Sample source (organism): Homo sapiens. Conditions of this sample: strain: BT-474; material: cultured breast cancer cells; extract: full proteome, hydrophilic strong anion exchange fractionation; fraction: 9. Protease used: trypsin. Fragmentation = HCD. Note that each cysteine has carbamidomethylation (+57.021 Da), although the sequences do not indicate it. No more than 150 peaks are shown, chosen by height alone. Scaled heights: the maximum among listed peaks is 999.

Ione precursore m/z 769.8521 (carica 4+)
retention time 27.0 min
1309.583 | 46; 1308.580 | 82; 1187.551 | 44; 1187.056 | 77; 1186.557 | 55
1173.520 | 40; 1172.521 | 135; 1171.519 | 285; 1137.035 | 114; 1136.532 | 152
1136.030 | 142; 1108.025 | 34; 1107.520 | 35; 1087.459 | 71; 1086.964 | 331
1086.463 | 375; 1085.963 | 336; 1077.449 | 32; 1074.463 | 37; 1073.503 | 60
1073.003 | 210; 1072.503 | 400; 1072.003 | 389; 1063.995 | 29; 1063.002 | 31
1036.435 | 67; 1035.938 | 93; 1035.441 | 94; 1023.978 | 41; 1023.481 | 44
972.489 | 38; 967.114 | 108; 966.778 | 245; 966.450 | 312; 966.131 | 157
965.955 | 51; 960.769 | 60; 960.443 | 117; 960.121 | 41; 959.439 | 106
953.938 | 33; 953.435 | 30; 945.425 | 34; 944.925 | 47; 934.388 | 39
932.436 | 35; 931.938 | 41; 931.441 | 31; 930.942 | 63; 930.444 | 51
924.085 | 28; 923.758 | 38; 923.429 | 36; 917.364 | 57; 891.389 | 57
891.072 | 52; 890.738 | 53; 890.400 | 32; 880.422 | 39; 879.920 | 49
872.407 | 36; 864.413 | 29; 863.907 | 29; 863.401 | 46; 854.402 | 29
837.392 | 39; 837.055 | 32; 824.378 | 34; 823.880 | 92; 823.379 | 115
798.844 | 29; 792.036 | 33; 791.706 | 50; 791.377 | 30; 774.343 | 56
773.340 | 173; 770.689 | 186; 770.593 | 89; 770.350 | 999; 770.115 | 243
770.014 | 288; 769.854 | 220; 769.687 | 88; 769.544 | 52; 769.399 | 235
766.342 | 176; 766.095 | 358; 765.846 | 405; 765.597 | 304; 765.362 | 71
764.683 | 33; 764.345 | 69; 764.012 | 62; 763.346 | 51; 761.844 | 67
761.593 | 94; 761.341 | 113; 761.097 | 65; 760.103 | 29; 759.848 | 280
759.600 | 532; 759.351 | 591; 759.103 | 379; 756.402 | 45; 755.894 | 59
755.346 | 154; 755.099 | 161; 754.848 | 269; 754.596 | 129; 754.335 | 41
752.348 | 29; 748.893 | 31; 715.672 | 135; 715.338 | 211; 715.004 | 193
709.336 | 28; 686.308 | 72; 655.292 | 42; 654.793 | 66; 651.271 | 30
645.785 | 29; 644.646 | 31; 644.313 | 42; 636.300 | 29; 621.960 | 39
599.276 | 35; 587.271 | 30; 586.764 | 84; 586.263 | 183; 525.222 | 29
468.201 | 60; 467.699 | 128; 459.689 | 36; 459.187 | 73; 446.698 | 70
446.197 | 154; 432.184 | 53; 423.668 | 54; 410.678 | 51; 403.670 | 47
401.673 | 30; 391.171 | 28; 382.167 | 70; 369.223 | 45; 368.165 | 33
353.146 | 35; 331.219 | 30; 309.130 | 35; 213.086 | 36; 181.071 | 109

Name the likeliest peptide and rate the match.
1. (carb)-HGAVCHTGAPDATLHTVHPDSVSSSYSSR [very strong, 99%]

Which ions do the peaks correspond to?
ion	m/z
b1	181.071
internal PD	213.086
b3	309.130
b6^2	353.146
b7^2	403.670
b8^2	432.184
b9^2	467.699
internal AVCH	468.201
y11^2	586.263
y11^2 13C	586.764
y11^2 13C2	587.271
y5	599.276
y18^3	644.313
y18^3 13C	644.646
y12-H2O^2	645.785
y12^2	654.793
y12^2 13C	655.292
y6	686.308
y20^3	715.004
y20^3 13C	715.338
y20^3 13C2	715.672
y14^2	754.848
y14^2 13C	755.346
p-NH3^4	765.597
p-NH3^4 13C	765.846
p-NH3^4 13C2	766.095
p-NH3^4 13C3	766.342
p^4	769.854
y7	773.340
y7 13C	774.343
y23^3	791.377
y23^3 13C	791.706
y23^3 13C2	792.036
y15^2	823.379
y15^2 13C	823.880
y15^2 13C2	824.378
y24^3	837.055
y24^3 13C	837.392
y8-H2O	854.402
y8	872.407
y16^2	879.920
y16^2 13C	880.422
y25^3	890.400
y25^3 13C	890.738
y25^3 13C2	891.072
y26^3	923.429
y26^3 13C	923.758
y26^3 13C2	924.085
y17^2	930.444
y17^2 13C	930.942
y17^2 13C2	931.441
y17^2 13C3	931.938
b9	934.388
b18^2	953.435
b18^2 13C	953.938
y9	959.439
y9 13C	960.443
y18^2	965.955
y19^2	1023.481
y19^2 13C	1023.978
y20-H2O^2	1063.002
y20^2	1072.003
y20^2 13C	1072.503
y20^2 13C2	1073.003
y20^2 13C3	1073.503
y10	1074.463
y21^2	1107.520
y21^2 13C	1108.025
y22^2	1136.030
y22^2 13C	1136.532
y22^2 13C2	1137.035
y11	1171.519
y11 13C	1172.521
y11 13C2	1173.520
y23^2	1186.557
y23^2 13C	1187.056
y23^2 13C2	1187.551
y12	1308.580
y12 13C	1309.583

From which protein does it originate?
Protein transport protein Sec16A (SEC16A, O15027), residues 500 to 528.

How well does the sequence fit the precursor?
Calculated m/z: 769.8536; error: -2.0 ppm.

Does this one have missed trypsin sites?
Zero.

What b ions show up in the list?
b1, b3, b6, b7, b8, b9 and b18.